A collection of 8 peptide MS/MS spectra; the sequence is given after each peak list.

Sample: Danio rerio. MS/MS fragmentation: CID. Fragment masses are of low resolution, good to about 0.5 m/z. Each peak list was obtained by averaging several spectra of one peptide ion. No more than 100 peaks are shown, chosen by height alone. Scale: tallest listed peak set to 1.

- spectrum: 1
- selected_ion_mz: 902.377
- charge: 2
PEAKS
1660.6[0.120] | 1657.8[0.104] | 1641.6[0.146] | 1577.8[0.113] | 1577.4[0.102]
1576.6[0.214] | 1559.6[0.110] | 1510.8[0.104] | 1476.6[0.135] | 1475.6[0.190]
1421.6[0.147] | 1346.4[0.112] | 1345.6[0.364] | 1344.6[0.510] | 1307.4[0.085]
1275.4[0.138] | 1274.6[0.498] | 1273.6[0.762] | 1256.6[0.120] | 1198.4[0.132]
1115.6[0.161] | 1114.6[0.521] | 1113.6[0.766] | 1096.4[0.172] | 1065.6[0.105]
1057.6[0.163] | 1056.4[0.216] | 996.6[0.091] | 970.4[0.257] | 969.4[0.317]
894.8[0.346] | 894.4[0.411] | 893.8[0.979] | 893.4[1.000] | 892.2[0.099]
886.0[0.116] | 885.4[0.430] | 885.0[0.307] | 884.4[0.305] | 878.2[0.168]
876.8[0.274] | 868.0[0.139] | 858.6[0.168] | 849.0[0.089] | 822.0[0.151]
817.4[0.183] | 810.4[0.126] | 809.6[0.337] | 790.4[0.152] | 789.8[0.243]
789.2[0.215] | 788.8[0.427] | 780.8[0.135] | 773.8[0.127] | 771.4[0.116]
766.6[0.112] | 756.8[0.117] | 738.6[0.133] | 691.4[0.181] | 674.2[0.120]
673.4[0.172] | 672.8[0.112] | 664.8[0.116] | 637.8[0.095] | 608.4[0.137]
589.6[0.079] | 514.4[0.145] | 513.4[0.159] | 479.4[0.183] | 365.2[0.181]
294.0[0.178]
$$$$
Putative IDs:
#1 VQTMAC(+57.02)GSC(+57.02)SNENAFK (very high, 99%)
Elemental formula: C71H114N22O27S3
Matched intensity: 56%
Bonds covered: 13 of 15
Residues whose order the peaks leave open: V1-Q2, S10-N11
Matched peaks: 294.0 [y2] | 365.2 [y3] | 479.4 [y4] | 513.4 [b5-H2O] | 608.4 [y5] | 672.8 [y12++] | 673.4 [b6-H2O] | 691.4 [b6] | 738.6 [y13++] | 788.8 [y14++] | 809.6 [y7] | 810.4 [y7 iso1] | 817.4 [b8-H2O] | 893.4 [precursor-H2O++] | 969.4 [y8] | 1056.4 [y9] | 1057.6 [y9 iso1] | 1096.4 [y10-NH3] | 1113.6 [y10] | 1114.6 [y10 iso1] | 1256.6 [y11-NH3] | 1273.6 [y11] | 1274.6 [y11 iso1] | 1307.4 [b12-H2O] | 1344.6 [y12] | 1345.6 [y12 iso1] | 1421.6 [b13-H2O] | 1475.6 [y13] | 1476.6 [y13 iso1] | 1510.8 [b14] | 1559.6 [y14-NH3] | 1576.6 [y14] | 1577.4 [y14 iso1] | 1657.8 [b15]

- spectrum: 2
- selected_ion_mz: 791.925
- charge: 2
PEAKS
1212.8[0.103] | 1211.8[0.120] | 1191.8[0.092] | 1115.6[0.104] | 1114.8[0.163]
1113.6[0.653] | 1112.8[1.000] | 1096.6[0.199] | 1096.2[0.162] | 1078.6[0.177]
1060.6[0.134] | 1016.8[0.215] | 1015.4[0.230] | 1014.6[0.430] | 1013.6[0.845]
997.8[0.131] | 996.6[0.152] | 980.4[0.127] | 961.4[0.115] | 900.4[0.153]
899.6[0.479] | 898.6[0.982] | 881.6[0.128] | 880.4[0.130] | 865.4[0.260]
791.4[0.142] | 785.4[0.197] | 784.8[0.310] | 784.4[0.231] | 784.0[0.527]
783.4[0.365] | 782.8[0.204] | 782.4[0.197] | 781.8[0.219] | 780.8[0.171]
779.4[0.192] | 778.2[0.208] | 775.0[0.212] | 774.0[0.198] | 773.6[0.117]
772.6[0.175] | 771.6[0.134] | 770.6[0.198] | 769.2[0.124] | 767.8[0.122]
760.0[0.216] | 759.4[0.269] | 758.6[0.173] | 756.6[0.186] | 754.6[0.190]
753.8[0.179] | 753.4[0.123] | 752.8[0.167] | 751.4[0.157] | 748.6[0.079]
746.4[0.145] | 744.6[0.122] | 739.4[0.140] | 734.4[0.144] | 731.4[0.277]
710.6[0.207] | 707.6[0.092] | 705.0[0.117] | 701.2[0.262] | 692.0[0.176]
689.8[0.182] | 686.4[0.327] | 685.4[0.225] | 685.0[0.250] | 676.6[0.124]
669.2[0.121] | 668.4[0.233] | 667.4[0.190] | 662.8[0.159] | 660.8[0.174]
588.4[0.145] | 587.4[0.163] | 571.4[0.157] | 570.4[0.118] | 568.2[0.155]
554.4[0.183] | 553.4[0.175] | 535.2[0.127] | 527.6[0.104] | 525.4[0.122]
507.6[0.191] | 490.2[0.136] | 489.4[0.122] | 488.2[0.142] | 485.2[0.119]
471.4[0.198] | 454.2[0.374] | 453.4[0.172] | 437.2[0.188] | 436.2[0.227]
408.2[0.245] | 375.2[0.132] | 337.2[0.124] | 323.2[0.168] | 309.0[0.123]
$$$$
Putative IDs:
#1 SIGNVVDPDVVINGGK (very high, 99%)
Elemental formula: C68H115N19O24
Matched intensity: 34%
Bonds covered: 10 of 15
Residues whose order the peaks leave open: I2-N4, N13-K16
Matched peaks: 375.2 [y4] | 454.2 [b5-NH3] | 471.4 [b5] | 488.2 [y5] | 553.4 [b6-NH3] | 570.4 [b6] | 587.4 [y6] | 667.4 [b7-H2O] | 668.4 [b7-NH3 or y7-H2O] | 685.4 [b7] | 686.4 [y7] | 748.6 [y15++] | 782.4 [b8] | 783.4 [precursor-H2O++] | 898.6 [y9] | 899.6 [y9 iso1] | 996.6 [b10] | 1013.6 [y10] | 1014.6 [y10 iso1] | 1078.6 [b11-NH3] | 1112.8 [y11] | 1211.8 [y12] | 1212.8 [y12 iso1]

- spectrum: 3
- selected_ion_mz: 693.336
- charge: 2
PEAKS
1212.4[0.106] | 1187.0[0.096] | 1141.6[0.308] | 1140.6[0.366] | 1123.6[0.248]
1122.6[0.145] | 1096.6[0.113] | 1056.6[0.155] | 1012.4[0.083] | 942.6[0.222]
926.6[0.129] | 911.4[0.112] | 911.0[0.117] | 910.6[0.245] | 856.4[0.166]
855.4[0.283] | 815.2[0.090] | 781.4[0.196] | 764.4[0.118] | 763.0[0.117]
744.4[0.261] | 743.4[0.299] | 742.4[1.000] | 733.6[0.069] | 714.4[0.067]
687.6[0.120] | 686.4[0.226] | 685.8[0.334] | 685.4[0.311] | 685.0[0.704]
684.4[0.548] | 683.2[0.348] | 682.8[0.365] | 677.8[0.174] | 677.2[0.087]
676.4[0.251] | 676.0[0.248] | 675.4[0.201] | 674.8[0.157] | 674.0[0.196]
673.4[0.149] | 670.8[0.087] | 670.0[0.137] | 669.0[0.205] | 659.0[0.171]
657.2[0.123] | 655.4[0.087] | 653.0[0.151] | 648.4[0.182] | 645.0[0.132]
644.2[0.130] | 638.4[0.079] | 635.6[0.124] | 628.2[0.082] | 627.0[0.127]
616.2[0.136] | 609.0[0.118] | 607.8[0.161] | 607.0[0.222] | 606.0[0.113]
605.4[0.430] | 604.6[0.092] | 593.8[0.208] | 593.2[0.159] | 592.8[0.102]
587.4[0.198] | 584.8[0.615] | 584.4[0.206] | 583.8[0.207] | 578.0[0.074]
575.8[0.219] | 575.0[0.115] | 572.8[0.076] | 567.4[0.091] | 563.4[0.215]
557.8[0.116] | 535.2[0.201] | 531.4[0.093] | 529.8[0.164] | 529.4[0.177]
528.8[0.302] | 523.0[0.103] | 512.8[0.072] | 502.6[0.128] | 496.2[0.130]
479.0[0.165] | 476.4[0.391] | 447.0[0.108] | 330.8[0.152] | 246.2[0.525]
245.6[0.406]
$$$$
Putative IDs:
#1 SLENSLHETEAR (very high, 99%)
Elemental formula: C56H92N18O23
Matched intensity: 34%
Bonds covered: 7 of 11
Residues whose order the peaks leave open: S1-E3, T9-E10, A11-R12
Matched peaks: 246.2 [y2] | 476.4 [y4] | 528.8 [y9++] | 531.4 [b5] | 587.4 [y5-H2O] | 605.4 [y5] | 684.4 [precursor-H2O++] | 742.4 [y6] | 743.4 [y6 iso1] | 764.4 [b7-NH3] | 781.4 [b7] | 855.4 [y7] | 856.4 [y7 iso1] | 910.6 [b8] | 942.6 [y8] | 1056.6 [y9] | 1122.6 [b10-H2O] | 1123.6 [b10-NH3] | 1140.6 [b10] | 1141.6 [b10 iso1]

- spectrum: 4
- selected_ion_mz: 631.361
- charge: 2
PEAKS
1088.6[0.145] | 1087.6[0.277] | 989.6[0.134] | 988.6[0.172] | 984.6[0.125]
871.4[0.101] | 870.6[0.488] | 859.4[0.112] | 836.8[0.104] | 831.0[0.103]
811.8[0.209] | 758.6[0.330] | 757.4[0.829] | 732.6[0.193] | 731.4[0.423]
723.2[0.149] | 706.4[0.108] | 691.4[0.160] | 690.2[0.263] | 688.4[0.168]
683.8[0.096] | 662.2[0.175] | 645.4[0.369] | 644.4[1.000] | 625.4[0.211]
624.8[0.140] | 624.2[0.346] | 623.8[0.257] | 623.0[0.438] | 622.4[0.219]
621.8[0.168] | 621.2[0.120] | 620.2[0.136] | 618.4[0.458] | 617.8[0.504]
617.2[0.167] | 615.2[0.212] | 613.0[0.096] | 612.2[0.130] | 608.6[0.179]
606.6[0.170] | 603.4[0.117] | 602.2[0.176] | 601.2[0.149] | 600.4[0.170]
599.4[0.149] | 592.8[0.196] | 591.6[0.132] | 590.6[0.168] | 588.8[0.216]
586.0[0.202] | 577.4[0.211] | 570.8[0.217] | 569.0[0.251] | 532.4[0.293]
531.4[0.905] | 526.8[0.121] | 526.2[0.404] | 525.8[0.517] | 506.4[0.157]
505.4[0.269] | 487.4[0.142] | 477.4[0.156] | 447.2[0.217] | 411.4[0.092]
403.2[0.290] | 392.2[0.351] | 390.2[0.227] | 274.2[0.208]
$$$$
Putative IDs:
#1 YDIILIQEVR (very high, 99%)
Elemental formula: C58H96N14O17
Matched intensity: 45%
Bonds covered: 7 of 9
Residues whose order the peaks leave open: Y1-I3
Matched peaks: 274.2 [y2] | 392.2 [b3] | 403.2 [y3] | 505.4 [b4] | 531.4 [y4] | 532.4 [y4 iso1] | 600.4 [b5-H2O] | 618.4 [b5] | 622.4 [precursor-H2O++] | 644.4 [y5] | 645.4 [y5 iso1] | 731.4 [b6] | 732.6 [b6 iso1] | 757.4 [y6] | 758.6 [y6 iso1] | 870.6 [y7] | 871.4 [y7 iso1] | 988.6 [b8] | 989.6 [b8 iso1] | 1087.6 [b9] | 1088.6 [b9 iso1]

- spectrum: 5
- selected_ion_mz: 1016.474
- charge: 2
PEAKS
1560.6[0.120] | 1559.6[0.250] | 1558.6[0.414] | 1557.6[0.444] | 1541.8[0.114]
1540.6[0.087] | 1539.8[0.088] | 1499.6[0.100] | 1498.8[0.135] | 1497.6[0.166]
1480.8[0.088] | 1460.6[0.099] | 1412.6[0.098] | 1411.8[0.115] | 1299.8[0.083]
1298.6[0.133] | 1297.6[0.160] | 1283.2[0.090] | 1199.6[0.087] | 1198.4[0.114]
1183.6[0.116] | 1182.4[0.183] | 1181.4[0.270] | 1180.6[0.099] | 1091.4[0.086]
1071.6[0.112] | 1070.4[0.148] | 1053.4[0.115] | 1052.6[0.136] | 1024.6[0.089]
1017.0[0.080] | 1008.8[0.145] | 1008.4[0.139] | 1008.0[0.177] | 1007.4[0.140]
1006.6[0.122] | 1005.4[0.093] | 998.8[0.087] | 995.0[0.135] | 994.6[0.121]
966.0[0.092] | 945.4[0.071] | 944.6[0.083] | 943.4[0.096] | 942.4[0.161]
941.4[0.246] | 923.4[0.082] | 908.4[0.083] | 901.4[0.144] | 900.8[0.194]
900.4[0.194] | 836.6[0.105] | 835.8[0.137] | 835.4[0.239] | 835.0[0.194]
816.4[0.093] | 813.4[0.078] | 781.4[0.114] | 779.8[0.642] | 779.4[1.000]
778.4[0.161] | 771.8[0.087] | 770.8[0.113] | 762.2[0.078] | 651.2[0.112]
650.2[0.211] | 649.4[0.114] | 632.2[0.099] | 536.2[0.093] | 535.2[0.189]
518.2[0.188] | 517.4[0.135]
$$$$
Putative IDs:
#1 TMLEPYVQEYKDQMEK (very high, 99%)
Elemental formula: C89H138N20O30S2
Matched intensity: 46%
Bonds covered: 12 of 15
Residues whose order the peaks leave open: L3-E4, M14-K16
Matched peaks: 518.2 [y4-NH3] | 535.2 [y4] | 632.2 [y5-H2O] | 649.4 [y10++] | 650.2 [y5] | 651.2 [y5 iso1] | 778.4 [y6] | 779.4 [y12++] | 813.4 [b13++] | 816.4 [b7-H2O] | 900.4 [y14++] | 923.4 [y7-H2O] | 941.4 [y7] | 942.4 [y7 iso1] | 966.0 [y15++] | 1007.4 [precursor-H2O++] | 1070.4 [y8] | 1071.6 [y8 iso1] | 1091.4 [b9] | 1198.4 [y9] | 1199.6 [y9 iso1] | 1297.6 [y10] | 1298.6 [y10 iso1] | 1460.6 [y11] | 1497.6 [b12] | 1557.6 [y12] | 1558.6 [y12 iso1]

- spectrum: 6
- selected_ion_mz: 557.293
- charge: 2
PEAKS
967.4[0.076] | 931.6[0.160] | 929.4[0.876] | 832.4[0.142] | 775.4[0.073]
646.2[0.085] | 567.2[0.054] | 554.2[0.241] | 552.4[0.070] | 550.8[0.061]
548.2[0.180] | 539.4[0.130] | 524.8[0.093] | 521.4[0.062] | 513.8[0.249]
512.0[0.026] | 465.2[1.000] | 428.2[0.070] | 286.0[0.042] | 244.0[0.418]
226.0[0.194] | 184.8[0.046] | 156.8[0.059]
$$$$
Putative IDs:
#1 SPPGEVTEAVK (very high, 99%)
Elemental formula: C48H80N12O18
Matched intensity: 64%
Bonds covered: 7 of 10
Residues whose order the peaks leave open: T7-V10
Matched peaks: 428.2 [y4-H2O] | 465.2 [y9++] | 513.8 [y10++] | 548.2 [precursor-H2O++] | 567.2 [b6] | 646.2 [y6] | 775.4 [y7] | 832.4 [y8] | 929.4 [y9] | 967.4 [b10]

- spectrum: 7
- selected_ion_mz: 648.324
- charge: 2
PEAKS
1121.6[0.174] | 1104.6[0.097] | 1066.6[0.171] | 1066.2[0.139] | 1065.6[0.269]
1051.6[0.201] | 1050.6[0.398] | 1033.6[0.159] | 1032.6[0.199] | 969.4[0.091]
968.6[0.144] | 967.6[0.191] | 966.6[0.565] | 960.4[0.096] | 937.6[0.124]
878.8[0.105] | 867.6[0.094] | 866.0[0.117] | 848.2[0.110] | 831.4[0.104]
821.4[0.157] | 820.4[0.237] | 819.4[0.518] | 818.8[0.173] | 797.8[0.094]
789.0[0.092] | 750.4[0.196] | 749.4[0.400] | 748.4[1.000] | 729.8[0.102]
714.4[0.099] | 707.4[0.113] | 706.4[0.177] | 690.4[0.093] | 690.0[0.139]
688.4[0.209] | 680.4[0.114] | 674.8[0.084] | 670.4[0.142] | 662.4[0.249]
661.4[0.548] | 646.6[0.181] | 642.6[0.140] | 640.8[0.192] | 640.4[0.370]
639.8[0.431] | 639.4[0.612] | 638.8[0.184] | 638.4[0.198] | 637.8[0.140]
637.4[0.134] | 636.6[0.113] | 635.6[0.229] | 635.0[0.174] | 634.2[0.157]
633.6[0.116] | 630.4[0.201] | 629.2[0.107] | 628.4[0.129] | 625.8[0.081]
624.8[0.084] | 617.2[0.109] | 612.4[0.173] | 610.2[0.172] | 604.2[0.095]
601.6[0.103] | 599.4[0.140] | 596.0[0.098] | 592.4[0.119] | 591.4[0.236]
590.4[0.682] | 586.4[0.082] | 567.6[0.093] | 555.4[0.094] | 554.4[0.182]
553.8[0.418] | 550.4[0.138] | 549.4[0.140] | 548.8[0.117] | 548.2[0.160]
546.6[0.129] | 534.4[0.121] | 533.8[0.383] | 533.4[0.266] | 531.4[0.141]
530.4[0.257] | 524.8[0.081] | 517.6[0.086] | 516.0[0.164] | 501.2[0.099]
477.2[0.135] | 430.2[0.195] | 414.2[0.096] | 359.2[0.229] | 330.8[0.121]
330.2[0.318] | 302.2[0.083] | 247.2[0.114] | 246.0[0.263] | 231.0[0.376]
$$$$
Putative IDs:
#1 TEVFASAC(+57.02)AIAR (very high, 99%)
Elemental formula: C55H90N16O18S
Matched intensity: 45%
Bonds covered: 10 of 11
Residues whose order the peaks leave open: T1-E2
Matched peaks: 231.0 [b2] | 246.0 [y2] | 302.2 [a3] | 330.2 [b3] | 359.2 [y3] | 430.2 [y4] | 477.2 [b4] | 548.2 [b5] | 590.4 [y5] | 591.4 [y5 iso1] | 639.4 [precursor-H2O++] | 661.4 [y6] | 662.4 [y6 iso1] | 688.4 [b7-H2O] | 706.4 [b7] | 748.4 [y7] | 749.4 [y7 iso1] | 819.4 [y8] | 820.4 [y8 iso1] | 966.6 [y9] | 967.6 [y9 iso1] | 1032.6 [b10-H2O] | 1033.6 [b10-H2O iso1] | 1050.6 [b10] | 1051.6 [b10 iso1] | 1065.6 [y10] | 1121.6 [b11]

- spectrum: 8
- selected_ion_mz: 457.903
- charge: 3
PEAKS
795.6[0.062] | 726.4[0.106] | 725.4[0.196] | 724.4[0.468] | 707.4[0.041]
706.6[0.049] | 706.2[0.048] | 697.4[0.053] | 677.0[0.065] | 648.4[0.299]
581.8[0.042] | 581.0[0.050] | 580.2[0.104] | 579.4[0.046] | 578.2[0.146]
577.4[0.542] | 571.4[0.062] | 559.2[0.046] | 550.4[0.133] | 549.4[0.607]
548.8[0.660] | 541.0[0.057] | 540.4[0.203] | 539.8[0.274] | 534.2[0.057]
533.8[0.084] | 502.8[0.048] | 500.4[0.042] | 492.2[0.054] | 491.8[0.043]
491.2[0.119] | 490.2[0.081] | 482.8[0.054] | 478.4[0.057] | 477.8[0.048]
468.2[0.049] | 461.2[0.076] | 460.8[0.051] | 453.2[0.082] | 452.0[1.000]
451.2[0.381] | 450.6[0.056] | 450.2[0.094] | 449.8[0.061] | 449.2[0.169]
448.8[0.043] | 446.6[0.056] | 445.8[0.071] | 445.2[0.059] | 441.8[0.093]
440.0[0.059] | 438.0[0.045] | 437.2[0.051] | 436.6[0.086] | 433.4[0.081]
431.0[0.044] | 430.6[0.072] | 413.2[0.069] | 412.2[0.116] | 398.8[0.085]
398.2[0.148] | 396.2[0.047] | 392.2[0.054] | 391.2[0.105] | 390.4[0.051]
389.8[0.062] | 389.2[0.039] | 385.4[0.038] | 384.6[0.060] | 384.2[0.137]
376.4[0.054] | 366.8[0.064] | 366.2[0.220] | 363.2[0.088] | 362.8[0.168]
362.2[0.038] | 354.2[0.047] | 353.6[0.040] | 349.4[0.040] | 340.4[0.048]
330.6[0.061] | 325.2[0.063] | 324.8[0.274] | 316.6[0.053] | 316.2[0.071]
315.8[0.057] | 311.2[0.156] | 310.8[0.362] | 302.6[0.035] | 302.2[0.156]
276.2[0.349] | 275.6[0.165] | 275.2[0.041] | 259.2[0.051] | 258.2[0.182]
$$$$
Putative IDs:
#1 VLHQAVM(+15.99)SVDEK (very high, 99%)
Elemental formula: C58H98N16O20S
Matched intensity: 49%
Bonds covered: 7 of 11
Residues whose order the peaks leave open: V1-Q4, E11-K12
Matched peaks: 258.2 [y2-H2O] | 276.2 [y2] | 324.8 [b6++] | 362.8 [y6++] | 391.2 [y3] | 398.2 [b7++] | 412.2 [y7++] | 441.8 [b8++] | 452.0 [precursor-H2O+++] | 478.4 [b4] | 490.2 [y4] | 539.8 [b10-H2O++] | 548.8 [b10++] | 549.4 [b5] | 550.4 [b5 iso1] | 577.4 [y5] | 648.4 [b6] | 724.4 [y6] | 725.4 [y6 iso1]